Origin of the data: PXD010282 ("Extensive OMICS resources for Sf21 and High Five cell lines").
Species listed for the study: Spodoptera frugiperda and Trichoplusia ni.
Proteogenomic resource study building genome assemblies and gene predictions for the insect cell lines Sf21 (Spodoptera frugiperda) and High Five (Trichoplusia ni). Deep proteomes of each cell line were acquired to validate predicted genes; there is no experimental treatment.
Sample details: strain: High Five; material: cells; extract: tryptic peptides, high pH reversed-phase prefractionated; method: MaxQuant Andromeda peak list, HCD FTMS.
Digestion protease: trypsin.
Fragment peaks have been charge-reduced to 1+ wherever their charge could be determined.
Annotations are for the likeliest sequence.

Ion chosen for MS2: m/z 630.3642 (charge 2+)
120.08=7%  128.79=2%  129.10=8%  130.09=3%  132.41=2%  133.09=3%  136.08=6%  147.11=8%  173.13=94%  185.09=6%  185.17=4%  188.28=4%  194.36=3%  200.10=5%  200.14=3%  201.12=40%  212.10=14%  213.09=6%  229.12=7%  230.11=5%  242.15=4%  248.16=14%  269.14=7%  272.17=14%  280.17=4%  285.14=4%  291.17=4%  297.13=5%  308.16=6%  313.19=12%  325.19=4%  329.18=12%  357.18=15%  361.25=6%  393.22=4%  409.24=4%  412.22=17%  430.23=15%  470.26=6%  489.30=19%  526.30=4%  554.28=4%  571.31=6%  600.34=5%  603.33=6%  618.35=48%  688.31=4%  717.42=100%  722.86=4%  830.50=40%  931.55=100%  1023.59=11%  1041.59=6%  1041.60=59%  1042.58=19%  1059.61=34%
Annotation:
y1 147.11
y2 248.16
y3 361.25
y4 489.30
y5 618.35
y6 717.42
y7 830.50
y8 931.55
y9 1059.61
b2 201.12
b3 329.18
b4 430.23
y1-H2O 129.10
y1-NH3 130.09
y5-H2O 600.34
y9-H2O 1041.59
y9-NH3 1042.58
b4-H2O 412.22
a2 173.13
QT-H2O internal 212.10
VE internal 229.12
QT internal 230.11
LQ internal 242.15
VEQ internal 357.18
Potential peptides:
  SLQTIVEQLTK, probability 0.99
Formula: C55H98N14O19
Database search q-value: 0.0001
Order not shown by the fragments: S1-L2